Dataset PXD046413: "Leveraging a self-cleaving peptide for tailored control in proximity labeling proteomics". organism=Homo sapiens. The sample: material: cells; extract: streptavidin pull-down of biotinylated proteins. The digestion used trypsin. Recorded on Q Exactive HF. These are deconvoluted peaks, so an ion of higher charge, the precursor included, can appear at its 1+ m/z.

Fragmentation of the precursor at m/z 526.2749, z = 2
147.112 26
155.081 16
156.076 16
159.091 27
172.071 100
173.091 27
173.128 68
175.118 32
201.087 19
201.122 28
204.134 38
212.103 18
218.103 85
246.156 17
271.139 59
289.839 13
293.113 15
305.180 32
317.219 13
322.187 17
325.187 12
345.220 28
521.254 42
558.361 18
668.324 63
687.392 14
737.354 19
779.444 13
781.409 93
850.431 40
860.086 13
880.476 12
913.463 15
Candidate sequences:
  NGVLFSESAK (99%)
Elemental formula: C46H74N12O16; Precursor error: +0.6 ppm; Bond coverage: 6 of 9; Protein: Methylcrotonoyl-CoA carboxylase beta chain, mitochondrial (MCCC2, Q9HCC0); Residues: 373-382; Organism: Homo sapiens; Cleavage: one end was not made by the enzyme
Fragment ions: 147.112 = y1, 172.071 = b2, 201.122 = y2-NH3, 271.139 = b3, 305.180 = y3, 521.254 = y5, 668.324 = y6, 781.409 = y7, 880.476 = y8